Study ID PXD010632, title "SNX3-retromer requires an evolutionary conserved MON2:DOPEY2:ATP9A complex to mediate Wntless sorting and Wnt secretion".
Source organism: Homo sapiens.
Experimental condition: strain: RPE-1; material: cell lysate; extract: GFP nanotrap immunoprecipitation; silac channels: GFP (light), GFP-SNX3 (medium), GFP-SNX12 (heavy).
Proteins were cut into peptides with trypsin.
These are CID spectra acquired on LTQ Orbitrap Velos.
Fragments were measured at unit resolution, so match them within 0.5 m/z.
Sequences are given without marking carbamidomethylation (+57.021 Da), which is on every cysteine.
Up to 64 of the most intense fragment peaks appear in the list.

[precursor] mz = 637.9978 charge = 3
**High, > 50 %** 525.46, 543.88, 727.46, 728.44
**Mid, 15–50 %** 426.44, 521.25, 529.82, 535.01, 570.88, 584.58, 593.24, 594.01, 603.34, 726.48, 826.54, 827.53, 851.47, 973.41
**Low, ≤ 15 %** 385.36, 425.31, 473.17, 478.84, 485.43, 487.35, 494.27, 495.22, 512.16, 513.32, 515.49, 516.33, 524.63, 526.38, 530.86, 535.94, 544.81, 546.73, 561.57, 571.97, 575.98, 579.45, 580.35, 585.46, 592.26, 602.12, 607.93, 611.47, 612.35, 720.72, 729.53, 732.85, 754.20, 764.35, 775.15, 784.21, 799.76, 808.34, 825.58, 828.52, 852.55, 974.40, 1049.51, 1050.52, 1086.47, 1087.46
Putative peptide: VDHTGEYGNLVTIQSFK(+4) (85%)
Formula: C85H126[2H]4N22O28; Cleavages seen: 5 of 16; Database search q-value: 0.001; Observed mass: 1910.972 Da; Order not shown by the fragments: V1-N9, T12-I13, S15-K17
Assigned peaks: 385.36 = y3, 487.35 = b9^2, 513.32 = y4, 535.01 = b10-18^2, 543.88 = b10^2, 593.24 = b11^2, 727.46 = y6, 728.44 = y6+i, 764.35 = b14^2, 826.54 = y7, 827.53 = y7+i, 973.41 = b9, 974.40 = b9+i, 1086.47 = b10, 1087.46 = b10+i